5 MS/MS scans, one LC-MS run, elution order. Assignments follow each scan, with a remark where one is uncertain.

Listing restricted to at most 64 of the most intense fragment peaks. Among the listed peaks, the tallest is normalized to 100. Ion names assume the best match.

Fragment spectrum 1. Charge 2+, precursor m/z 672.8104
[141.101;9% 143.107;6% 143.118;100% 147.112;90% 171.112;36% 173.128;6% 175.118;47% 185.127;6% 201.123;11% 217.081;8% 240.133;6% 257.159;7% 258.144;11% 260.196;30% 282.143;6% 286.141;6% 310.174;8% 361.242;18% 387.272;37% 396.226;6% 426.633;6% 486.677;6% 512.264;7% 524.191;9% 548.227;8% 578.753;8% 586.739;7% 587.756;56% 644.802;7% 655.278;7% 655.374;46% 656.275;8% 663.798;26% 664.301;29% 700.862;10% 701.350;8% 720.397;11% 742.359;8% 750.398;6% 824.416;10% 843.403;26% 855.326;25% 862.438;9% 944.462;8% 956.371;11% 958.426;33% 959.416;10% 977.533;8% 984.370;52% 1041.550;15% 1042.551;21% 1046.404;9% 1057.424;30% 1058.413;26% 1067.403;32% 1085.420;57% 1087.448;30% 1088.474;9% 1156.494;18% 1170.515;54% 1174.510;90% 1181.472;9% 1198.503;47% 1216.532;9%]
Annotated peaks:
147.112  y1
260.196  y2
361.242  y3
512.264  y4
742.359  y6
843.403  y7
958.426  y8
1174.510  y10
587.756  y10²⁺
171.112  b2
258.144  b3
984.370  b9
1085.420  b10
1198.503  b11
1156.494  y10-H2O
578.753  y10-H2O²⁺
240.133  b3-H2O
1067.403  b10-H2O
143.118  a2
1057.424  a10
1170.515  a11
663.798  p-H2O²⁺
664.301  p-NH3²⁺
173.128  internal LS-CO
201.123  internal LS
217.081  internal SE
Peptide candidates:
1. GLSEDTTEETLK with a sodium ion in place of a proton (+21.982 Da) (unlocalised) (90%)

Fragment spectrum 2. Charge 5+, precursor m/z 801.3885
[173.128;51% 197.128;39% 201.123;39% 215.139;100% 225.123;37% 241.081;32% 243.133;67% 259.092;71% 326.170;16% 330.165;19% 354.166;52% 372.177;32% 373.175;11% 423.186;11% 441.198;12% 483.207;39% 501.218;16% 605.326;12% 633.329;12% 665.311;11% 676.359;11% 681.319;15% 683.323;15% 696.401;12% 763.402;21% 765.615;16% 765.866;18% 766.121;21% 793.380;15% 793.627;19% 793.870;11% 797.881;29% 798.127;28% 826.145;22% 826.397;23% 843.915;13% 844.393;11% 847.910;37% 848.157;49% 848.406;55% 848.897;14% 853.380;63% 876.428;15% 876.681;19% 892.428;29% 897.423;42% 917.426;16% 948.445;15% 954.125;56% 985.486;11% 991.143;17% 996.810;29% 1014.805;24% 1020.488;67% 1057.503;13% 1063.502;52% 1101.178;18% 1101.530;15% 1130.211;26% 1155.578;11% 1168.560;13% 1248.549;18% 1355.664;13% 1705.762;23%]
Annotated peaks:
605.326  y5
676.359  y6
763.402  y7
892.428  y8
1705.762  y15
853.380  y15²⁺
917.426  y16²⁺
897.423  y25³⁺
954.125  y27³⁺
996.810  y28³⁺
1020.488  y29³⁺
1063.502  y30³⁺
1130.211  y32³⁺
243.133  b2
372.177  b3
501.218  b4
373.175  y3-NH3
225.123  b2-H2O
354.166  b3-H2O
483.207  b4-H2O
683.323  b6-H2O
847.910  b16-NH3²⁺
215.139  a2
173.128  internal LS-CO
201.123  internal LS
241.081  internal EE-H2O
259.092  internal EE
330.165  internal ELS
848.406  b16-NH3²⁺+i
Peptide candidates:
1. ELEELSLEAQGIGADRDAATVKPTENNEEESASKQDK at M+1 (90%)
PTMs: none; Matched intensity: 64%; Bonds covered: 15 of 36

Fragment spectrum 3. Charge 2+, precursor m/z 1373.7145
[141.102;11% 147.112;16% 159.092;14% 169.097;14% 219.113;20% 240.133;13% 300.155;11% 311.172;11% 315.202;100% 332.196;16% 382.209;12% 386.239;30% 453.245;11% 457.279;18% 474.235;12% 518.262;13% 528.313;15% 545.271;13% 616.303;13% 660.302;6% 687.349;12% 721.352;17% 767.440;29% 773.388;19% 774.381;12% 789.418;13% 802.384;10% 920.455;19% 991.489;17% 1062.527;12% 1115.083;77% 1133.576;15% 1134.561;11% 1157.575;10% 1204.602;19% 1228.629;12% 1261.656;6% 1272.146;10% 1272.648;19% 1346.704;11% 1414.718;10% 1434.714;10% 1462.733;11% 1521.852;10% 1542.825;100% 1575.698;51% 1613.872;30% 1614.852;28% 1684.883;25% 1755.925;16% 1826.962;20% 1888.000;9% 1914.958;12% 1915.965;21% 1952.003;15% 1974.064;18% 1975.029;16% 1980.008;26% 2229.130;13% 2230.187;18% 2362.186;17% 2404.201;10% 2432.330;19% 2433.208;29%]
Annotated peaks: none made
Peptide candidates: no reliable match

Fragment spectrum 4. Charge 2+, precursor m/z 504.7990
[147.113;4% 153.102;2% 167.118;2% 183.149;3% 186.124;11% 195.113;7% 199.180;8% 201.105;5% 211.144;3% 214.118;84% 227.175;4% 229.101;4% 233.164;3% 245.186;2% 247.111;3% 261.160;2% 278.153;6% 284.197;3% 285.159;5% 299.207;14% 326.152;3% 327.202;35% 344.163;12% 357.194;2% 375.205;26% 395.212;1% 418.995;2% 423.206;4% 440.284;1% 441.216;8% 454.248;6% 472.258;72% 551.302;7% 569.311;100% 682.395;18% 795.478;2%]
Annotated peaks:
147.113  y1
278.153  y2
375.205  y3
472.258  y4
569.311  y5
285.159  y5²⁺
682.395  y6
795.478  y7
214.118  b2
327.202  b3
440.284  b4
357.194  y3-H2O
454.248  y4-H2O
186.124  a2
299.207  a3
167.118  internal PP-CO
183.149  internal LP-CO
195.113  internal PP
199.180  internal LL-CO
201.105  internal PM-CO
211.144  internal LP
227.175  internal LL
229.101  internal PM
326.152  internal PPM
423.206  internal PPPM
Peptide candidates:
1. (+43.01)-GLLLPPPMK (90%)
PTMs: carbamylation on the N-terminus; Matched intensity: 91%; Bonds covered: 7 of 8

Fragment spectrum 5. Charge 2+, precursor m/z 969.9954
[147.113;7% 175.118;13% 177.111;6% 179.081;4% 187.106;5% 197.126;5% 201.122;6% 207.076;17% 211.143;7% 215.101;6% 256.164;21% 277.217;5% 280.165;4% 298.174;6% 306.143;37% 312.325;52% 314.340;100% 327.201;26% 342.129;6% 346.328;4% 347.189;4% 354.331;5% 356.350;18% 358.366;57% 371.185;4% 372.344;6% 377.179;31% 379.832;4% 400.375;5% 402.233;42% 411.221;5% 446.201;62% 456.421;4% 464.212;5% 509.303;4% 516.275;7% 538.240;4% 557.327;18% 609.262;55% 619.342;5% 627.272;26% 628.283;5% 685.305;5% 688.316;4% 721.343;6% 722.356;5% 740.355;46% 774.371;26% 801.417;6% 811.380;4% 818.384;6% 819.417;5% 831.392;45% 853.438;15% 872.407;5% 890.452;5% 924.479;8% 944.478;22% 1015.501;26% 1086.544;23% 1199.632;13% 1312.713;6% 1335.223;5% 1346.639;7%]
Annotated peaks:
147.113  y1
402.233  y4
516.275  y5
774.371  y8
831.392  y9
944.478  y10
1015.501  y11
1086.544  y12
1199.632  y13
1312.713  y14
207.076  b1
306.143  b2
377.179  b3
464.212  b4
627.272  b5
740.355  b6
853.438  b7
924.479  b8
201.122  y2-NH3
446.201  b4-H2O
609.262  b5-H2O
722.356  b6-H2O
179.081  a1
256.164  internal LAA
Peptide candidates:
1. (+43.01)-YVASYLLAALGGNSNPSAK (90%)
PTMs: carbamylation on the N-terminus; Matched intensity: 55%; Bonds covered: 14 of 18

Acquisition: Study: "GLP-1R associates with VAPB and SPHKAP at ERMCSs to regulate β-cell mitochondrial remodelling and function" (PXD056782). The biological source of the sample is Rattus norvegicus. Anti-FLAG bead pull-down of SNAP/FLAG-hGLP-1R from INS-1 832/3 lysates; on-bead trypsin digestion in 1 M urea, C18 desalting; nano-LC on 75 cm C18 column, 90 min gradient; Q Exactive positive-mode DDA top-12 HCD. Experimental condition: material: beta cell line (insulinoma cells); extract: anti-FLAG co-immunoprecipitate, on-bead tryptic digest. Enzyme: trypsin. The instrument was Q Exactive, and the fragmentation method was HCD.